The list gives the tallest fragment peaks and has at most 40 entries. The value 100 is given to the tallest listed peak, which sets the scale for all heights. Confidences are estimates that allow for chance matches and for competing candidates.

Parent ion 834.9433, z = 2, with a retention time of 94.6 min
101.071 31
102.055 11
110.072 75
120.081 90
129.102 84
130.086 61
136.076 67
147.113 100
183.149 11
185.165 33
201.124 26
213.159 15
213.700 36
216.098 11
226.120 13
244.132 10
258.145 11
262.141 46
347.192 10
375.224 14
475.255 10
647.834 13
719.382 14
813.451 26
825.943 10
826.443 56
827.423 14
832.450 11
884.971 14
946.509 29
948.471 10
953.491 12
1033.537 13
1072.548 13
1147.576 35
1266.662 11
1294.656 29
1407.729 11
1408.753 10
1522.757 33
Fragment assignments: 147.11 = y1; 262.14 = y2; 375.22 = y3; 719.38 = b6; 946.51 = b8; 1033.54 = b9; 1147.58 = b10; 1294.66 = b11; 647.83 = b11++; 1407.73 = b12; 1522.76 = b13; 129.10 = y1-H2O; 130.09 = y1-NH3; 244.13 = y2-H2O; 1266.66 = a11; 825.94 = p-H2O++; 201.12 = int. LS; 216.10 = int. NT; 120.08 = immonium F
Candidate: SRNTLFNLSNFLDK
Estimated confidence: 99%
Theoretical neutral mass: 1667.8631 Da; Share of listed intensity explained: 57%; Backbone bonds with an ion: 7 of 13; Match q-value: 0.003; Observed mass: 1667.872 Da; Cleavage: one end was not made by the enzyme

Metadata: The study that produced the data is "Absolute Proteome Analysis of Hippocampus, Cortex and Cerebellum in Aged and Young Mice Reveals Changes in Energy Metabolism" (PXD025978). Sampled organism(s): Mus musculus. The sample: strain: C57BL/10J; extract: SDS lysate, MED FASP LysC and trypsin digest. The digest was prepared with trypsin. Instrument: Q Exactive HF, HCD.